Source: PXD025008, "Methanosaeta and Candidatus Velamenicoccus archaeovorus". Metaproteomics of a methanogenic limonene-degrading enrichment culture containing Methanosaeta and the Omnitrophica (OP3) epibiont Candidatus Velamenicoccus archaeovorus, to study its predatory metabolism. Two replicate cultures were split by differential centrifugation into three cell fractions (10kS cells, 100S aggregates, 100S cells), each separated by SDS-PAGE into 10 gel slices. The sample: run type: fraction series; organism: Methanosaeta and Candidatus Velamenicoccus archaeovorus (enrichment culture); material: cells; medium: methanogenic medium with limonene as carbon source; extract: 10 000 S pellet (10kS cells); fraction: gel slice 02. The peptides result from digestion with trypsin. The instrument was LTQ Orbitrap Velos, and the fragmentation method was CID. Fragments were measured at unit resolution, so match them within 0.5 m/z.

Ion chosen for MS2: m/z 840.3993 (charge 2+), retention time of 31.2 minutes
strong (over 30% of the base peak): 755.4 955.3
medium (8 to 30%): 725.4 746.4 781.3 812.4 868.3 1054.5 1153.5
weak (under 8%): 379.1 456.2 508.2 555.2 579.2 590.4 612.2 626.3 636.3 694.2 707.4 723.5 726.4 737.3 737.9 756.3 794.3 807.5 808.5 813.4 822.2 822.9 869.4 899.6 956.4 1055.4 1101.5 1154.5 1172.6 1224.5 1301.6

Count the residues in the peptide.
It contains 17 residues.

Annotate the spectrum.
y3 = 379.1, b5 = 456.2, y4 = 508.2, y5 = 579.2, b7 = 626.3, y6 = 694.2, b8-18 = 707.4, b8 = 725.4, b8 isotope = 726.4, y15-18^2+ = 746.4, y15^2+ = 755.4, y7 = 781.3, b9 = 812.4, b9 isotope = 813.4, y8 = 868.3, y8 isotope = 869.4, b10 = 899.6, y9 = 955.3, y9 isotope = 956.4, y10 = 1054.5, y10 isotope = 1055.4, b12 = 1101.5, y11 = 1153.5, b13 = 1172.6, y12 = 1224.5, b14 = 1301.6

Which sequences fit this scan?
GIPSTAVVSSSDAEGM[Oxidation]R (99%)

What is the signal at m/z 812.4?
At m/z 812.4 the ion is b9, which denotes the first 9 residues (GIPSTAVVS), charge 1+.

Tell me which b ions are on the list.
b5, b7, b8, b9, b10, b12, b13 and b14.